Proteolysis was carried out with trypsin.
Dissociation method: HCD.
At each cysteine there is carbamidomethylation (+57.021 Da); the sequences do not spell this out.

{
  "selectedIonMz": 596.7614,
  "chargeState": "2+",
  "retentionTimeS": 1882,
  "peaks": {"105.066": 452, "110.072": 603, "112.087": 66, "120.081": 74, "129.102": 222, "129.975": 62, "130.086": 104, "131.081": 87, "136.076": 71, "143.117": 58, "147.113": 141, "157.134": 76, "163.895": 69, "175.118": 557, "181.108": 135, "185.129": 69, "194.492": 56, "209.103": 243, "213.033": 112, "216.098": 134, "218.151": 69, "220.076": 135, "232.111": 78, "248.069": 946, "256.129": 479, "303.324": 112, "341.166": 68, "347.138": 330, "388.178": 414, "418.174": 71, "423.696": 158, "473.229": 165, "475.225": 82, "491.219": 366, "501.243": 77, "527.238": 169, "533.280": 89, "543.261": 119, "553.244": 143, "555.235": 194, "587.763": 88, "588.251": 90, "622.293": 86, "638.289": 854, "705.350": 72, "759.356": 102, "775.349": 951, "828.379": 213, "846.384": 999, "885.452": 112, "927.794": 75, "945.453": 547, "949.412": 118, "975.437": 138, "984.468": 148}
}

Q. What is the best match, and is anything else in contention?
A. SCVAHFSNDR, 0.99

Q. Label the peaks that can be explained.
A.
175.118 y1+
491.219 y4+
638.289 y5+
775.349 y6+
388.178 y6++
846.384 y7+
423.696 y7++
945.453 y8+
473.229 y8++
553.244 y9++
248.069 b2+
347.138 b3+
418.174 b4+
555.235 b5+
828.379 y7-H2O+
220.076 a2+
527.238 a5+
587.763 precursor-H2O++
588.251 precursor-NH3++
181.108 internal-AH-CO
209.103 internal-AH
110.072 imm(H)
112.087 imm(R-NH3)
120.081 imm(F)

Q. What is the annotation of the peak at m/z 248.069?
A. m/z 248.069 is identified as b2+, representing the first 2 residues (SC), charge 1+.

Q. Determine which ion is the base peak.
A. The peak at m/z 846.384 is assigned to y7+, which represents the last 7 residues (AHFSNDR), charge 1+.